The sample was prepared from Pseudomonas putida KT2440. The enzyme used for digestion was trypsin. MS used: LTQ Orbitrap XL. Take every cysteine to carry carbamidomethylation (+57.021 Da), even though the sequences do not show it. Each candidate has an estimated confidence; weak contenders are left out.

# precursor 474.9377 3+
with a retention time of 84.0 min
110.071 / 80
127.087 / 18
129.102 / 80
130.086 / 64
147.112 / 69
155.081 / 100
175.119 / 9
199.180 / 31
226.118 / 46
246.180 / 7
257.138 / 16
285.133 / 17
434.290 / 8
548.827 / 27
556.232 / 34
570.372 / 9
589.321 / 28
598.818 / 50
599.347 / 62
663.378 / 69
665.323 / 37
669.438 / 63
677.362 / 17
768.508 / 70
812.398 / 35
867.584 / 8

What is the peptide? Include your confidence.
PGATGGDVVVRPAVK
How sure: very high

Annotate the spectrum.
- 147.112: y(1) +K
- 246.180: y(2) +V
- 570.372: y(5) +RPA
- 669.438: y(6) +V
- 768.508: y(7) +V
- 867.584: y(8) +V
- 434.290: y(8)^2
- 548.827: y(11)^2 +GGD
- 599.347: y(12)^2 +T
- 663.378: y(14)^2 +GA
- 155.081: b(2) +PG
- 226.118: b(3) +A
- 556.232: b(7)
- 589.321: b(13)^2
- 129.102: y(1)-18
- 130.086: y(1)-17
- 127.087: a(2)

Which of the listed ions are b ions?
b2, b3, b7 and b13.

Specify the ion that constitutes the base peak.
The peak at m/z 155.081 is assigned to b(2), which represents the first 2 residues (PG), charge 1+.

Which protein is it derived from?
Large ribosomal subunit protein uL3 (rplC, Q88QN5), residues 194 to 208.